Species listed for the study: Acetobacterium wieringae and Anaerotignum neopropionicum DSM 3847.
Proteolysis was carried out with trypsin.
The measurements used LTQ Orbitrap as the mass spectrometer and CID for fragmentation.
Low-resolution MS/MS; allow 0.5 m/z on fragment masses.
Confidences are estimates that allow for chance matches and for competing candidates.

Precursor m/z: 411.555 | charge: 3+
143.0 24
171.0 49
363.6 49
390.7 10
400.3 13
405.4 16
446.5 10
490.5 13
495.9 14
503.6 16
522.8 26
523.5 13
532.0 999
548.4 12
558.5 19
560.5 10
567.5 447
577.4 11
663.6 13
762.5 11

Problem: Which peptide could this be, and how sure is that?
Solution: VAGDKVDASGVSK [0.99]

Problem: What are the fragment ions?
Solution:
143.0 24 a2
171.0 49 b2
363.6 49 n/a
390.7 10 n/a
400.3 13 n/a
405.4 16 n/a
446.5 10 n/a
490.5 13 n/a
495.9 14 n/a
503.6 16 n/a
522.8 26 y11-H2O++
523.5 13 n/a
532.0 999 y11++
548.4 12 y6
558.5 19 n/a
560.5 10 n/a
567.5 447 y12++
577.4 11 n/a
663.6 13 n/a
762.5 11 y8

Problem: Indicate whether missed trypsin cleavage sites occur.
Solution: n = 1; after K5.

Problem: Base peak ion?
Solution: At m/z 532.0: y11++, corresponding to the last 11 residues (GDKVDASGVSK), charge 2+.